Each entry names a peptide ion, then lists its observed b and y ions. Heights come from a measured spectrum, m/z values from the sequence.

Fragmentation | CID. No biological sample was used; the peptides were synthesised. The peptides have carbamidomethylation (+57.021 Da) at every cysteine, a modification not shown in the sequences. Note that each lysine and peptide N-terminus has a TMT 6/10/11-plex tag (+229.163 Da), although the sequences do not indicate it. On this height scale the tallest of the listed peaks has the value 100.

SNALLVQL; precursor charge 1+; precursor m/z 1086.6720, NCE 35
955.577:66 = b7
827.519:100 = b6
728.450:79 = b5
615.366:39 = b4
502.282:15 = b3
431.245:5 = b2

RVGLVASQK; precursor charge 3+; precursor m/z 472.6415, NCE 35
1040.641:1 = b8
912.583:2 = b7
874.556:1 = y6
825.551:6 = b6
761.472:3 = y5
754.514:8 = b5
662.403:30 = y4
655.445:7 = b4
591.366:45 = y3
542.361:1 = b3
520.824:13 = b8 2+
515.827:3 = y8 2+
504.334:24 = y2
485.340:2 = b2
466.292:54 = y7 2+
456.795:48 = b7 2+
437.782:5 = y6 2+
413.279:38 = b6 2+
386.271:10 = b1
381.240:3 = y5 2+
377.760:32 = b5 2+
376.276:100 = y1
331.705:3 = y4 2+
328.226:11 = b4 2+
296.187:5 = y3 2+
271.684:4 = b3 2+
252.671:2 = y2 2+
243.174:7 = b2 2+
193.639:2 = b1 2+
188.642:4 = y1 2+

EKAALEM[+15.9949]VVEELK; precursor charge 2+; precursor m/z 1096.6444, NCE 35
1834.076:11 = y12
1817.013:34 = b12
1703.929:41 = b11
1574.886:43 = b10
1476.818:18 = y11
1445.844:32 = b9
1405.781:27 = y10
1346.775:27 = b8
1334.744:20 = y9
1247.707:16 = b7
1221.660:20 = y8
1100.672:55 = b6
971.629:98 = b5
945.582:100 = y6
917.542:91 = y12 2+
909.010:27 = b12 2+
858.545:80 = b4
852.468:52 = b11 2+
846.513:64 = y5
787.508:89 = b3
747.445:77 = y4
738.913:2 = y11 2+
723.426:14 = b9 2+
716.471:70 = b2
703.394:2 = y10 2+
673.891:11 = b8 2+
667.876:2 = y9 2+
624.357:11 = b7 2+
618.402:86 = y3
550.839:7 = b6 2+
489.360:93 = y2
473.295:7 = y6 2+
376.276:64 = y1
359.213:9 = b1

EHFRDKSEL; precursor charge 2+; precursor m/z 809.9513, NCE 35
1260.690:11 = y8
1123.631:5 = y7
976.562:4 = y6
914.468:93 = b5
820.461:11 = y5
799.441:6 = b4
744.404:100 = b8 2+
705.434:100 = y4
679.883:12 = b7 2+
643.340:5 = b3
636.367:16 = b6 2+
630.849:82 = y8 2+
562.319:4 = y7 2+
496.272:7 = b2
457.738:2 = b5 2+
359.213:10 = b1

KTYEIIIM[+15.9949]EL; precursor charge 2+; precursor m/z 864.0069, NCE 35
1319.834:22 = b7
1206.750:31 = b6
1093.666:15 = b5
980.582:8 = b4
851.539:2 = b3
798.460:100 = b9 2+
747.432:2 = y6
733.938:95 = b8 2+
688.476:3 = b2
660.421:80 = b7 2+
634.348:34 = y5
603.879:72 = b6 2+
587.428:3 = b1
547.337:32 = b5 2+
521.264:5 = y4
408.180:6 = y3
261.145:1 = y2

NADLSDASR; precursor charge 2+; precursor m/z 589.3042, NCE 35
1003.489:12 = b8
916.457:13 = b7
845.420:100 = b6
834.395:9 = y8
763.358:7 = y7
730.393:8 = b5
648.331:80 = y6
643.361:12 = b4
535.247:5 = y5
530.277:95 = b3
448.215:2 = y4
415.250:7 = b2
344.213:10 = b1
333.188:68 = y3
268.127:2 = y5 2+
262.151:1 = y2
175.119:6 = y1